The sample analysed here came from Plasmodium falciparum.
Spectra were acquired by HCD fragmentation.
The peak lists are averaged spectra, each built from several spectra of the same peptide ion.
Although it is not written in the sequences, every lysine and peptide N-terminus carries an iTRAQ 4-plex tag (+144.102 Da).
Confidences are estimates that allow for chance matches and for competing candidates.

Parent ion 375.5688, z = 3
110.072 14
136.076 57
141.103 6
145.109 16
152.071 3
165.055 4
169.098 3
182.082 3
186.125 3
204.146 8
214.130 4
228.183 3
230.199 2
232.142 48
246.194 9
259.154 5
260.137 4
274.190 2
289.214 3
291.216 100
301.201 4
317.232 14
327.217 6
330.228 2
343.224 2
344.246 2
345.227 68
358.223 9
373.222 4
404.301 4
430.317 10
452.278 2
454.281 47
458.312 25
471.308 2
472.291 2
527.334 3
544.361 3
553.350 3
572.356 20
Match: SILNVYK
Confidence: 99%
Mods: only the fixed ones
Theoretical neutral mass: 1123.6845 Da
Explained intensity: 81%
Bond coverage: 6 of 6
Ion assignments: 136.076 immonium Y; 145.109 cleaved tag; 204.146 a1+; 232.142 b1+; 274.190 y1-NH3+; 291.216 y1+; 317.232 a2+; 327.217 b2-H2O+; 345.227 b2+; 430.317 a3+; 454.281 y2+; 458.312 b3+; 544.361 a4+; 553.350 y3+; 572.356 b4+